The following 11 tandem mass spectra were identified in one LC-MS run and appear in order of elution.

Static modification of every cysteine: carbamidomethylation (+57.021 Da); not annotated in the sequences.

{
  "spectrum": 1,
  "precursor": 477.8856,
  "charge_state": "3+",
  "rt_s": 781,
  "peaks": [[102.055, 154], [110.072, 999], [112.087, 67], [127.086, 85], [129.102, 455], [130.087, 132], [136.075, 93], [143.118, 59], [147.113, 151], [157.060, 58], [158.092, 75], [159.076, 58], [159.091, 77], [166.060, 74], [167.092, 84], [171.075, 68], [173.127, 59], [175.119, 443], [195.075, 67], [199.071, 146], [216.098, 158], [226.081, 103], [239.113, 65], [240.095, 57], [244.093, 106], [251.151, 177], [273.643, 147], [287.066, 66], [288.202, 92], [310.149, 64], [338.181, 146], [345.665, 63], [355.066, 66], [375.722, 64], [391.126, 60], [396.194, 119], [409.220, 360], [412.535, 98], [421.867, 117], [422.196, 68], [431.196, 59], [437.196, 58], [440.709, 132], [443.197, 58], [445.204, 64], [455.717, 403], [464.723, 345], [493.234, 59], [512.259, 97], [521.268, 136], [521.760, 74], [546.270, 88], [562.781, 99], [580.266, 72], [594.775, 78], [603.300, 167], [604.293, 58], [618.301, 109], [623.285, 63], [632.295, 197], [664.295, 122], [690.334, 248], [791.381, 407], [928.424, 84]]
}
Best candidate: NEM[Oxidation]LHTSGHAYR
Assignment confidence: almost certain, 99%
Other possibilities: nothing close
Molecular formula: C59H90N20O20S | Intensity explained: 60%
Ion assignments: 102.055 [Imm-E], 110.072 [Imm-H], 112.087 [Imm-R-NH3], 136.075 [Imm-Y], 158.092 [y1-NH3], 175.119 [y1], 216.098 [a2], 226.081 [b2-H2O], 239.113 [internal HT], 244.093 [b2], 251.151 [internal LH], 273.643 [y4²⁺], 338.181 [y2], 345.665 [y6²⁺], 391.126 [b3], 396.194 [y7²⁺], 409.220 [y3], 455.717 [y8-H2O²⁺], 464.723 [y8²⁺], 512.259 [y9-H2O²⁺], 521.268 [y9²⁺], 562.781 [y10-CH4SO²⁺], 594.775 [y10²⁺], 603.300 [y5], 690.334 [y6], 791.381 [y7]

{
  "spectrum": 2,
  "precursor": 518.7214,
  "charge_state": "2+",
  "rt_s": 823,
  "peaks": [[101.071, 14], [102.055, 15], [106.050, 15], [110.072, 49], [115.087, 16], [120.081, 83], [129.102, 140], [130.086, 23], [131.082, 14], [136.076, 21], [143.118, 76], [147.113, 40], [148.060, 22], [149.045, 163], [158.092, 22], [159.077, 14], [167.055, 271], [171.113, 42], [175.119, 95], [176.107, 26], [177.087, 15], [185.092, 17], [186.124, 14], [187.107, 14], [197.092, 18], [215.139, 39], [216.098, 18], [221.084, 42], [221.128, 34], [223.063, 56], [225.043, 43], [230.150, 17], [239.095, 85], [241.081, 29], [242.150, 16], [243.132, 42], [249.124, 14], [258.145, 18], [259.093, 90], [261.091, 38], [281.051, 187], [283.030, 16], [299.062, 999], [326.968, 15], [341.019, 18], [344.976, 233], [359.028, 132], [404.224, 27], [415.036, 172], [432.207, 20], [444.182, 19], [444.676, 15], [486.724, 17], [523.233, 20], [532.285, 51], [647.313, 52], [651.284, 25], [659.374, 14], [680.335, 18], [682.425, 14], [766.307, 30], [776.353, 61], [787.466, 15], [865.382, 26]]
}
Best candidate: [Acetyl]-AM[Oxidation]EDQSAAR
Assignment confidence: highly likely, 90%
Other possibilities: nothing close
Molecular formula: C39H65N13O18S | Intensity explained: 10%
Ion assignments: 101.071 [Imm-Q], 102.055 [Imm-E], 158.092 [y1-NH3], 175.119 [y1], 197.092 [b2-CH4SO], 261.091 [b2], 404.224 [y4], 486.724 [prec-CH4SO²⁺], 532.285 [y5], 647.313 [y6], 776.353 [y7]

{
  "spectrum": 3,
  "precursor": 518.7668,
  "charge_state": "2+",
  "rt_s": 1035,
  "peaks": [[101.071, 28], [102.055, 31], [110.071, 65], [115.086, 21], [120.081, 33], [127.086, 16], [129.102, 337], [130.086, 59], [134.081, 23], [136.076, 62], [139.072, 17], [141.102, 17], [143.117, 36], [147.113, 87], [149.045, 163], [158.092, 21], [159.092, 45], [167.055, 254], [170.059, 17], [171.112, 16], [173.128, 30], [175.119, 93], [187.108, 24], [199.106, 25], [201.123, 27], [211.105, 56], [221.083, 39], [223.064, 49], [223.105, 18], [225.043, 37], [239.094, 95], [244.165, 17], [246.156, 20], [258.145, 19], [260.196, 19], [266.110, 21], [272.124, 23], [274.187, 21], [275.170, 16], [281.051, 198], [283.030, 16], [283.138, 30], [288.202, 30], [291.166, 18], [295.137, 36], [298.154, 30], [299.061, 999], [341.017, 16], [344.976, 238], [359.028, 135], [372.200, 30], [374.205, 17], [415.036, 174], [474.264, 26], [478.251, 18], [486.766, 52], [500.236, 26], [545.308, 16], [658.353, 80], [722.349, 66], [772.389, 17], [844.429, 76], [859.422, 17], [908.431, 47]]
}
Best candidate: KWGGGIM[Oxidation]GSK
Assignment confidence: highly likely, 90%
Other possibilities: nothing close
Molecular formula: C45H73N13O13S | Intensity explained: 21%
Ion assignments: 129.102 [y1-H2O], 130.086 [y1-NH3], 147.113 [y1], 159.092 [Imm-W], 291.166 [y3], 298.154 [b2-NH3], 372.200 [b3], 374.205 [y4-CH4SO], 486.766 [prec-CH4SO²⁺], 658.353 [y8-CH4SO], 722.349 [y8], 844.429 [y9-CH4SO], 908.431 [y9]

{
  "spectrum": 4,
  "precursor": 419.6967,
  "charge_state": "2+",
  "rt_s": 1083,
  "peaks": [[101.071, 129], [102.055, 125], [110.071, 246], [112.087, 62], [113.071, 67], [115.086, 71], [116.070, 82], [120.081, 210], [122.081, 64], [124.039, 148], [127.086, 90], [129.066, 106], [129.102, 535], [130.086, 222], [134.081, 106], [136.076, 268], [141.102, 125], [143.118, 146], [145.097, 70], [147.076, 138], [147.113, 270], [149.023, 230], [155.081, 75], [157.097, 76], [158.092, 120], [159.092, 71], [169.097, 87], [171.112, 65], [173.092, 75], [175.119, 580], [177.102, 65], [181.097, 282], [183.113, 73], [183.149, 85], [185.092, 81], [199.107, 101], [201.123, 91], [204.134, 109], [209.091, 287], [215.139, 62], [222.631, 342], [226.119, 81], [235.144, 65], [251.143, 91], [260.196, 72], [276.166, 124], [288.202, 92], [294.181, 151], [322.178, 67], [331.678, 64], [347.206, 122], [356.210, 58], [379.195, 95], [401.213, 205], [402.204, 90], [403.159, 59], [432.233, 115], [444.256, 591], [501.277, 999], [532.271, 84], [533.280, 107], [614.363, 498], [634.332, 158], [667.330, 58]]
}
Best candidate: GM[Oxidation]TTWAR
Assignment confidence: highly likely, 90%
Other possibilities: nothing close
Molecular formula: C35H55N11O11S | Intensity explained: 12%
Ion assignments: 112.087 [Imm-R-NH3], 158.092 [y1-NH3], 159.092 [Imm-W], 175.119 [y1], 432.233 [y3], 533.280 [y4], 634.332 [y5]

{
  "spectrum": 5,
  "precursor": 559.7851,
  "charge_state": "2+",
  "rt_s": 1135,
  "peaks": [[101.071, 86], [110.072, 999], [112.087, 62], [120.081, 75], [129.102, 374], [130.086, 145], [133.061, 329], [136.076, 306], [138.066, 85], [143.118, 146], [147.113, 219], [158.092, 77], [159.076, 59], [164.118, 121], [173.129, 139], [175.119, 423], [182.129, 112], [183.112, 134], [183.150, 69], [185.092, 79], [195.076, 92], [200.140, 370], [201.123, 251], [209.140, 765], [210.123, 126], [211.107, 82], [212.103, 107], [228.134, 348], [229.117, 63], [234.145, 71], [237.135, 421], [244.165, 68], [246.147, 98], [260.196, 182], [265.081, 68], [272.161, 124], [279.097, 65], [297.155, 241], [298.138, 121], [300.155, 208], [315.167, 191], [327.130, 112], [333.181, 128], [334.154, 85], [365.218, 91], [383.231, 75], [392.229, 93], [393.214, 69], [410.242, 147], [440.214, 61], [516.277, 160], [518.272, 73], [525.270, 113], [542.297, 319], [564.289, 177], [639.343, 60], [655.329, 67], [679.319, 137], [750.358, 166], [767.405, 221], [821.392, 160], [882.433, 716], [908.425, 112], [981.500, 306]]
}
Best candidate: HVDQTLSYR
Assignment confidence: almost certain, 99%
Other possibilities: nothing close
Molecular formula: C48H75N15O16 | Intensity explained: 39%
Ion assignments: 101.071 [Imm-Q], 110.072 [Imm-H], 112.087 [Imm-R-NH3], 136.076 [Imm-Y], 158.092 [y1-NH3], 175.119 [y1], 209.140 [a2], 237.135 [b2], 334.154 [b3-H2O], 639.343 [y5], 767.405 [y6], 882.433 [y7], 981.500 [y8]

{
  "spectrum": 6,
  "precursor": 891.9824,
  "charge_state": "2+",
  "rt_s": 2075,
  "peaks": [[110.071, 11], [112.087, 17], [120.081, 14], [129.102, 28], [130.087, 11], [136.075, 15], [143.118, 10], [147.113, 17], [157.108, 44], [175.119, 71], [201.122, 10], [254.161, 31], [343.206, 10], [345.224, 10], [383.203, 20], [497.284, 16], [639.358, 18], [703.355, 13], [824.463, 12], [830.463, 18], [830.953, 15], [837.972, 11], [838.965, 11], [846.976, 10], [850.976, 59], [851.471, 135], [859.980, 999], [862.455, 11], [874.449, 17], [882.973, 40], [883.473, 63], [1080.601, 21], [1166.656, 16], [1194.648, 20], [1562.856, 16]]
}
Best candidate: RPEVIAIATENPM[Oxidation]AVR
Assignment confidence: highly likely, 90%
Other possibilities: nothing close
Molecular formula: C76H131N23O24S | Intensity explained: 76%
Ion assignments: 112.087 [Imm-R-NH3], 157.108 [y1-H2O], 175.119 [y1], 254.161 [b2], 345.224 [y3], 383.203 [b3], 639.358 [y6-CH4SO], 703.355 [y6], 859.980 [prec-CH4SO²⁺], 882.973 [prec-H2O²⁺], 883.473 [prec-NH3²⁺], 1080.601 [b10], 1166.656 [a11], 1194.648 [b11], 1562.856 [y15-CH4SO]

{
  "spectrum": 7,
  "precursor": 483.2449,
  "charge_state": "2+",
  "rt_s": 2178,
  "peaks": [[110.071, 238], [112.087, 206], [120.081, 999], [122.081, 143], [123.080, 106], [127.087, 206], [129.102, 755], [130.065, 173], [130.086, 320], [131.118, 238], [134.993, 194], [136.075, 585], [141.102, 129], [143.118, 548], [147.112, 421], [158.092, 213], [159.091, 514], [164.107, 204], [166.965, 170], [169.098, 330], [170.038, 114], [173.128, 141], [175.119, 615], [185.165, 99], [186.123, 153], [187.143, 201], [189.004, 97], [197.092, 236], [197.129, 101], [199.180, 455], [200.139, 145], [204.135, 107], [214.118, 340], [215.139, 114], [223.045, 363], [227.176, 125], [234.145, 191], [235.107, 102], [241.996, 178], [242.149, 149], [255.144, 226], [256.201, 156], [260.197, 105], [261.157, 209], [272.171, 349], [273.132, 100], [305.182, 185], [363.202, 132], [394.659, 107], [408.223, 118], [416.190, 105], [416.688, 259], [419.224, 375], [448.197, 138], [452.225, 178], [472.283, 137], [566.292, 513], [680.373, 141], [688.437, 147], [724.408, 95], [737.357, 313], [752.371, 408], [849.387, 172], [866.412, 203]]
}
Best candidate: VNWFNASK
Assignment confidence: almost certain, 99%
Other possibilities: nothing close
Molecular formula: C45H64N12O12 | Intensity explained: 38%
Ion assignments: 120.081 [Imm-F], 129.102 [y1-H2O], 130.086 [y1-NH3], 147.112 [y1], 159.091 [Imm-W], 186.123 [a2], 197.092 [b2-NH3], 214.118 [b2], 234.145 [y2], 305.182 [y3], 419.224 [y4], 448.197 [internal NWF], 566.292 [y5], 752.371 [y6], 849.387 [y7-NH3], 866.412 [y7]

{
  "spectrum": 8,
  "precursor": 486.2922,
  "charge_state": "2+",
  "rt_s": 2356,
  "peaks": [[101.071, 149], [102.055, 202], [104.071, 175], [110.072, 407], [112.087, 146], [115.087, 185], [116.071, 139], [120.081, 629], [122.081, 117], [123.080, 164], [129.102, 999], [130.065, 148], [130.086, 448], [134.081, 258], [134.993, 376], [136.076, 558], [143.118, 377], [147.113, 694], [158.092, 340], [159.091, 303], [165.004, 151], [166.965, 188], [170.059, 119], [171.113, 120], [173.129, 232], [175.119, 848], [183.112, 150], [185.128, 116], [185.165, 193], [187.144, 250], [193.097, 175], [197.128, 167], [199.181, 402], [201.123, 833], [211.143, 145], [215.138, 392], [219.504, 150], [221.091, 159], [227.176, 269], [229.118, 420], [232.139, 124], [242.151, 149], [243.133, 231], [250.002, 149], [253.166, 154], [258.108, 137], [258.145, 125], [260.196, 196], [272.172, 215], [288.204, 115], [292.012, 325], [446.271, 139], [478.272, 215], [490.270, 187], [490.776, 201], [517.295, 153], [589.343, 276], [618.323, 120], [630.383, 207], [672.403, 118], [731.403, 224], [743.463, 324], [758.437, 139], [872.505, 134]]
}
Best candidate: VELIQELK
Assignment confidence: almost certain, 98%
Other possibilities: nothing close
Molecular formula: C44H78N10O14 | Intensity explained: 29%
Ion assignments: 101.071 [Imm-Q], 102.055 [Imm-E], 129.102 [y1-H2O], 130.086 [y1-NH3], 147.113 [y1], 201.123 [a2], 229.118 [b2], 260.196 [y2], 517.295 [y4], 630.383 [y5], 743.463 [y6], 872.505 [y7]

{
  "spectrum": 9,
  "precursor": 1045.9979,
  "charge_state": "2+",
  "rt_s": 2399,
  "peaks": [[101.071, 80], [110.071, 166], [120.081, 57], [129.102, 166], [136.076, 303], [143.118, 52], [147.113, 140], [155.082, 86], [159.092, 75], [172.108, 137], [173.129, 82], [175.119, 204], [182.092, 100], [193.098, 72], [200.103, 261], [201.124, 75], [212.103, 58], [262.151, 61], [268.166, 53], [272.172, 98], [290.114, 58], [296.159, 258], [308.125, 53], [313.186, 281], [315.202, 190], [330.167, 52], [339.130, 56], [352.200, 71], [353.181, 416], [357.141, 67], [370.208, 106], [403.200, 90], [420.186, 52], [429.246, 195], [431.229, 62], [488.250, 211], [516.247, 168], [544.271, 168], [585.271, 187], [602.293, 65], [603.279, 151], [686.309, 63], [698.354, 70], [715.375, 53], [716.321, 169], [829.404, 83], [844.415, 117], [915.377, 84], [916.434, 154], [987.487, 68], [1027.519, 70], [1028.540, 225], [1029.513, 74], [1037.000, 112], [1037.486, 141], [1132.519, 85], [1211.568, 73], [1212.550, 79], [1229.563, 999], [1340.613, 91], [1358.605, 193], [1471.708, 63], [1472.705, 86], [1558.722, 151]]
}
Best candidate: QALGYSLEPSESLGDDNPAK
Assignment confidence: almost certain, 99%
Other possibilities: nothing close
Molecular formula: C89H139N23O35 | Intensity explained: 68%
Ion assignments: 101.071 [a1], 129.102 [y1-H2O], 136.076 [Imm-Y], 147.113 [y1], 172.108 [a2], 182.092 [b2-H2O], 200.103 [b2], 201.124 [y2-NH3], 212.103 [internal NP], 290.114 [internal GYS-H2O], 296.159 [b3-NH3], 308.125 [internal GYS], 313.186 [b3], 315.202 [y3], 330.167 [internal SLE], 352.200 [b4-H2O], 353.181 [b4-NH3], 370.208 [b4], 429.246 [y4], 516.247 [b5-NH3], 544.271 [y5], 602.293 [b6-H2O], 603.279 [b6-NH3], 715.375 [b7-H2O], 716.321 [y7], 829.404 [y8], 844.415 [b8-H2O], 916.434 [y9], 1037.000 [prec-H2O²⁺], 1037.486 [prec-NH3²⁺], 1132.519 [y11], 1229.563 [y12], 1358.605 [y13], 1558.722 [y15]

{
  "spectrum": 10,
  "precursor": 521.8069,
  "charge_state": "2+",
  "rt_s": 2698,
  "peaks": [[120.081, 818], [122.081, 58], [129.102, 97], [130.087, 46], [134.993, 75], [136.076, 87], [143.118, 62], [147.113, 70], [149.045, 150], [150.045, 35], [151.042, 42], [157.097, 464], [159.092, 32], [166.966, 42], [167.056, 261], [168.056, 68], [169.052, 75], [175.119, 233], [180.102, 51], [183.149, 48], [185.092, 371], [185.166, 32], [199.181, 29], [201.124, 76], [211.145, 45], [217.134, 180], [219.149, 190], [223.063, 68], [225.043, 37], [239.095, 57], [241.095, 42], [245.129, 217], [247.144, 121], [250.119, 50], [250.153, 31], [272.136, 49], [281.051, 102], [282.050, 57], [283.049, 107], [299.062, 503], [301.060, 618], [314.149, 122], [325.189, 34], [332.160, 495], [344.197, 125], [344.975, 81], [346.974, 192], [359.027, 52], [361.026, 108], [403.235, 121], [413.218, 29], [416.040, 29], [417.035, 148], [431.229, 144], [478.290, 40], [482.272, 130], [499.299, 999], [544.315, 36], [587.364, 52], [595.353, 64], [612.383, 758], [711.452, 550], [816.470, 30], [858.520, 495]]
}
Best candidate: SPFVLPLNR
Assignment confidence: almost certain, 99%
Other possibilities: nothing close
Molecular formula: C49H79N13O12 | Intensity explained: 65%
Ion assignments: 120.081 [Imm-F], 157.097 [a2], 175.119 [y1], 183.149 [internal LP-CO], 185.092 [b2], 211.145 [internal LP], 217.134 [internal PF-CO], 219.149 [internal FV-CO], 245.129 [internal PF], 247.144 [internal FV], 250.153 [y4²⁺], 272.136 [y2-NH3], 314.149 [b3-H2O], 325.189 [internal PLN], 332.160 [b3], 344.197 [internal PFV], 403.235 [a4], 413.218 [b4-H2O], 431.229 [b4], 478.290 [y8²⁺], 482.272 [y4-NH3], 499.299 [y4], 544.315 [b5], 595.353 [y5-NH3], 612.383 [y5], 711.452 [y6], 858.520 [y7]

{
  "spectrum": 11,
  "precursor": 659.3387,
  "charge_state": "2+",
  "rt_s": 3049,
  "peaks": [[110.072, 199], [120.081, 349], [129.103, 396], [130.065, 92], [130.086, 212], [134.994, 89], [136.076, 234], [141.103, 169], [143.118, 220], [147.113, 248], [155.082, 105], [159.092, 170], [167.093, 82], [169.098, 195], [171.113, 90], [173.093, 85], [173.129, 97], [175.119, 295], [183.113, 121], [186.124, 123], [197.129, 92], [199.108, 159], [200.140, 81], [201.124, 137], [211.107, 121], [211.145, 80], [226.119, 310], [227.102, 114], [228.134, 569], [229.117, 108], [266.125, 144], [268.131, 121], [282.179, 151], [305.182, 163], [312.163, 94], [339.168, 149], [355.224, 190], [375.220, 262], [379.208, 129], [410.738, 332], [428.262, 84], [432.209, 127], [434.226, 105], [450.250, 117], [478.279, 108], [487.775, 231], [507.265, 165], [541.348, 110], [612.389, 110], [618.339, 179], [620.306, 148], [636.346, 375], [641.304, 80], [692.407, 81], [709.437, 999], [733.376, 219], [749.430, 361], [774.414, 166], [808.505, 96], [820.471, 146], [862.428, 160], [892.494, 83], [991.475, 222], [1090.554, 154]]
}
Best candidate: INVEELWESAK
Assignment confidence: almost certain, 99%
Other possibilities: nothing close
Molecular formula: C59H92N14O20 | Intensity explained: 27%
Ion assignments: 129.103 [y1-H2O], 130.086 [y1-NH3], 147.113 [y1], 159.092 [Imm-W], 200.140 [a2], 201.124 [y2-NH3], 211.107 [b2-NH3], 228.134 [b2], 305.182 [y3], 434.226 [y4], 620.306 [y5], 733.376 [y6], 862.428 [y7], 991.475 [y8], 1090.554 [y9]

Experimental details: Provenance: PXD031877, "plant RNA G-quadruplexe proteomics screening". Derived from Arabidopsis thaliana. Proteomics screen to find RNA G-quadruplex (rG4) binding proteins in Arabidopsis thaliana. Biotinylated rG4 bait or single-stranded RNA (for comparison) was used to pull down proteins from seedling lysate, with two biological repeats per bait. The protease used was trypsin. The spectra were recorded on Q Exactive HF-X.